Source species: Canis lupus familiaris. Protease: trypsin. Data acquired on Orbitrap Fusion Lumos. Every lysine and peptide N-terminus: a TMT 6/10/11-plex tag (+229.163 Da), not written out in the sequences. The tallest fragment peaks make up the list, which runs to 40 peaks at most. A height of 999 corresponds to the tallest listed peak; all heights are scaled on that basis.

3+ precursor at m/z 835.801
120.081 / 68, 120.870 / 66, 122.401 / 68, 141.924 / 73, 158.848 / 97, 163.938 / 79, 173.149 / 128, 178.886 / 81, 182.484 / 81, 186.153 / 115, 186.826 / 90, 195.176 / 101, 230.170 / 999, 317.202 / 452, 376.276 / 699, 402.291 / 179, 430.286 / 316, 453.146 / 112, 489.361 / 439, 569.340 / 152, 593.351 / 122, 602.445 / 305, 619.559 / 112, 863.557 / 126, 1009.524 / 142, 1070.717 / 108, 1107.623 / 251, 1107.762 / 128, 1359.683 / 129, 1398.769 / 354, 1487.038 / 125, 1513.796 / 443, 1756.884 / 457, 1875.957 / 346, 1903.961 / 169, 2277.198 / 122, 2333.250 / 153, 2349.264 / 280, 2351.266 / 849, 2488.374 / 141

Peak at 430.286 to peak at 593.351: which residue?
The distance between the peaks is 163.065, which fits the residue mass of tyrosine (Y), 163.063.

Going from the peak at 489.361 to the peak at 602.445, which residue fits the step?
The residue matching the gap of 113.084 is leucine or isoleucine (L/I), residue mass 113.084.

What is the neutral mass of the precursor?
2504.381 Da, the result of (m/z minus 1.00728) times 3.

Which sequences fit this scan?
1. SIYGEKFDDENFILK | 0.99

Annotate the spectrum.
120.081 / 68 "immonium F", 120.870 / 66 "unknown", 122.401 / 68 "unknown", 141.924 / 73 "unknown", 158.848 / 97 "unknown", 163.938 / 79 "unknown", 173.149 / 128 "unknown", 178.886 / 81 "unknown", 182.484 / 81 "unknown", 186.153 / 115 "unknown", 186.826 / 90 "unknown", 195.176 / 101 "unknown", 230.170 / 999 "whole tag", 317.202 / 452 "b1", 376.276 / 699 "y1", 402.291 / 179 "a2", 430.286 / 316 "b2", 453.146 / 112 "unknown", 489.361 / 439 "y2", 569.340 / 152 "unknown", 593.351 / 122 "b3", 602.445 / 305 "y3", 619.559 / 112 "unknown", 863.557 / 126 "y5", 1009.524 / 142 "unknown", 1070.717 / 108 "unknown", 1107.623 / 251 "y7", 1107.762 / 128 "unknown", 1359.683 / 129 "unknown", 1398.769 / 354 "b8", 1487.038 / 125 "unknown", 1513.796 / 443 "b9", 1756.884 / 457 "b11", 1875.957 / 346 "a12", 1903.961 / 169 "b12", 2277.198 / 122 "unknown", 2333.250 / 153 "unknown", 2349.264 / 280 "unknown", 2351.266 / 849 "unknown", 2488.374 / 141 "unknown"

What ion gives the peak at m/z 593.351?
mz=593.351; ion=b3; description=the first 3 residues (SIY), charge 1+

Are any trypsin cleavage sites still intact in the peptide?
n = 1; after K6.

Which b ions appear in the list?
b1, b2, b3, b8, b9, b11 and b12.

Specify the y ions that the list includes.
y1, y2, y3, y5 and y7.